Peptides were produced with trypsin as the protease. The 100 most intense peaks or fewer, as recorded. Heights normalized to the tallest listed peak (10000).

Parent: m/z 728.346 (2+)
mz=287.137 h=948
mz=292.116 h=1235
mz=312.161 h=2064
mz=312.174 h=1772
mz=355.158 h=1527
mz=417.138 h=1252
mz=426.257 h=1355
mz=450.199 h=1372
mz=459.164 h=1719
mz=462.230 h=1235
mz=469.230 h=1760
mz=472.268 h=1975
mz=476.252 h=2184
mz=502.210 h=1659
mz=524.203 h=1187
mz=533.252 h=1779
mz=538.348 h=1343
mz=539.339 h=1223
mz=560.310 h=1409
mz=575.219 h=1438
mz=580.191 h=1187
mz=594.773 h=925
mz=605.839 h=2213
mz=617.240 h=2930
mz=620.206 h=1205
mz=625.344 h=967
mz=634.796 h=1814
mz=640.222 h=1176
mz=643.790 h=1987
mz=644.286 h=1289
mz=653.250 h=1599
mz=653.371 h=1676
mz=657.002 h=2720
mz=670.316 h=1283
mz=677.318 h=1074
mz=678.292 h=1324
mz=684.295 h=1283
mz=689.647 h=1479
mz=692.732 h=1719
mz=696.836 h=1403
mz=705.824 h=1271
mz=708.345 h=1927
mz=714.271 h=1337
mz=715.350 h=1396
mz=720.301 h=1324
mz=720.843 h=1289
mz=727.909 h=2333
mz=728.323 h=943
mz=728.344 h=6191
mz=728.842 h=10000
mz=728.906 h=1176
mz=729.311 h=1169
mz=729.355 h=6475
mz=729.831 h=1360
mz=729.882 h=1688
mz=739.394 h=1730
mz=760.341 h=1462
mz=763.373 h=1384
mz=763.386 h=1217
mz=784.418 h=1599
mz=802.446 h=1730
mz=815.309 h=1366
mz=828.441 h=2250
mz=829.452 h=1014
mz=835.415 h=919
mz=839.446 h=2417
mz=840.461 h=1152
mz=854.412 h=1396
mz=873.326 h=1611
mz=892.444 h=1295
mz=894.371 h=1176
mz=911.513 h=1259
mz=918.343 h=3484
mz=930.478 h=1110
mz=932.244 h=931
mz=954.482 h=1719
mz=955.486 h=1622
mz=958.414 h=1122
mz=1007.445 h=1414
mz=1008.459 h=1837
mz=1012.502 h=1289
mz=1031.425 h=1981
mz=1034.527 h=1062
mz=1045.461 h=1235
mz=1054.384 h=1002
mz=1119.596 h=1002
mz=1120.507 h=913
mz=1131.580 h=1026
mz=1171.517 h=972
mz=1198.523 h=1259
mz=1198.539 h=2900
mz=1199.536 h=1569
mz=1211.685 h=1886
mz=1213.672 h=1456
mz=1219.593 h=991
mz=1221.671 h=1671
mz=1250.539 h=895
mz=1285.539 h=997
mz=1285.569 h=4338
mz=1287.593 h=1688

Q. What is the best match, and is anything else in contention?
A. (cam)-ISDEDWDIIHR
Confidence in the match: strong, 90%

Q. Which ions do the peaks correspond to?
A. prec 2+ 13C = 728.842, prec 2+ = 728.344, y10 = 1285.569, b7 = 918.343, b5 = 617.240, y9 = 1198.539, y6 = 839.446, b8 = 1031.425, y8-H2O 2+ = 533.252, y2 = 312.174, y7-NH3 2+ = 469.230, y7 = 954.482, y5 = 653.371, b4 = 502.210, y7 13C = 955.486, y9 13C = 1199.536, b3-H2O = 355.158, y4 = 538.348, int. DWD = 417.138

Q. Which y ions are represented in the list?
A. y2, y4, y5, y6, y7, y9 and y10.

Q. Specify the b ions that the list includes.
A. b4, b5, b7 and b8.

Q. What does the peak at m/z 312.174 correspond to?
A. You are looking at y2 at m/z 312.174, which corresponds to the last 2 residues (HR), charge 1+.